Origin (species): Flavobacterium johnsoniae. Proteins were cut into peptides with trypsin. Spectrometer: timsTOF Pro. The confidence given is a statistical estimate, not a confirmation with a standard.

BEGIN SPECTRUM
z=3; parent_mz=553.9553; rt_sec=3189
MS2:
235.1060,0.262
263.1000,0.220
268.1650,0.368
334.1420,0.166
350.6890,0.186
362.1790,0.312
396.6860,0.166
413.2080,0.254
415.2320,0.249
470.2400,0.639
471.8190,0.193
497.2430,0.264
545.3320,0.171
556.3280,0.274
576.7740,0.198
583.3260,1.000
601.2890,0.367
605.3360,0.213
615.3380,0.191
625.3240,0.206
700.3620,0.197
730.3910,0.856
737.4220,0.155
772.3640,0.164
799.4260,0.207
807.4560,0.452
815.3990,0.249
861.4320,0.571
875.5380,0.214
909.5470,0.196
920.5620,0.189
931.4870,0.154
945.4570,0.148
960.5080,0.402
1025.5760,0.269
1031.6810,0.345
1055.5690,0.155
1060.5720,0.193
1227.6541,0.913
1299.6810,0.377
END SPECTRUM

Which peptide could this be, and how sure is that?
FDVAPAVVMFLGEHK - 0.99

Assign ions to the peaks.
235.1060 a2, 263.1000 b2, 268.1650 internal VAP, 413.2080 y3, 470.2400 y4, 583.3260 y5, 601.2890 b6, 605.3360 y11-H2O^2, 700.3620 b7, 730.3910 y6, 799.4260 b8, 861.4320 y7, 960.5080 y8, 1227.6541 y11

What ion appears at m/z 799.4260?
m/z 799.4260 corresponds to b8, i.e. the first 8 residues (FDVAPAVV), charge 1+.